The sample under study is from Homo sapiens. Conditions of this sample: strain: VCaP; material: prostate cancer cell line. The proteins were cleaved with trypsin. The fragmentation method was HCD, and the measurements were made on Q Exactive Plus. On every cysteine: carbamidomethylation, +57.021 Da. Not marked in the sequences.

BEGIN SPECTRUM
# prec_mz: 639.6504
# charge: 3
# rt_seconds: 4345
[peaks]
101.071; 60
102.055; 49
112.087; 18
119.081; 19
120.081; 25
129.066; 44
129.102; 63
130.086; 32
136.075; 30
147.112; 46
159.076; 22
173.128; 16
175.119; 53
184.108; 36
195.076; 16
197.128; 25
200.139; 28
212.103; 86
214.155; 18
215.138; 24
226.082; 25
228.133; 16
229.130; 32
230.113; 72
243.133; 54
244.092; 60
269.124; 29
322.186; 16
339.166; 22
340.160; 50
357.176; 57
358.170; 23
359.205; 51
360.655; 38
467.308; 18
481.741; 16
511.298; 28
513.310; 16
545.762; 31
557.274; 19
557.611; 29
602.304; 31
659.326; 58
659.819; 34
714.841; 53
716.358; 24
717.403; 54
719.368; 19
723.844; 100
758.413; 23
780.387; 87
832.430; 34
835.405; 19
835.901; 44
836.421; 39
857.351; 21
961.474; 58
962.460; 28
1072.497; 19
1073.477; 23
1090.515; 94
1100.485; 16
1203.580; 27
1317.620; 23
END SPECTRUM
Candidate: AGTQIENIEEDFRN(-17.03)GLK (70%)
Precursor neutral mass: 1915.929 Da
Explained peaks: 101.071 a2, 102.055 immonium E, 112.087 immonium R-NH3, 120.081 immonium F, 129.066 b2, 129.102 y1-H2O, 130.086 y1-NH3, 147.112 y1, 159.076 internal GT, 200.139 internal NI-CO, 212.103 b3-H2O, 215.138 internal IE-CO, 226.082 internal EN-H2O, 228.133 internal NI, 230.113 b3, 243.133 internal IE, 244.092 internal EN, 339.166 internal IEN-H2O, 340.160 b4-H2O, 357.176 internal IEN, 358.170 b4, 359.205 y6++, 545.762 y9++, 602.304 y10++, 659.326 y11++, 714.841 y12-H2O++, 717.403 y6, 723.844 y12++, 780.387 y13++, 832.430 y7, 835.405 y14-H2O++, 835.901 y14-NH3++, 961.474 y8, 1072.497 y9-H2O, 1090.515 y9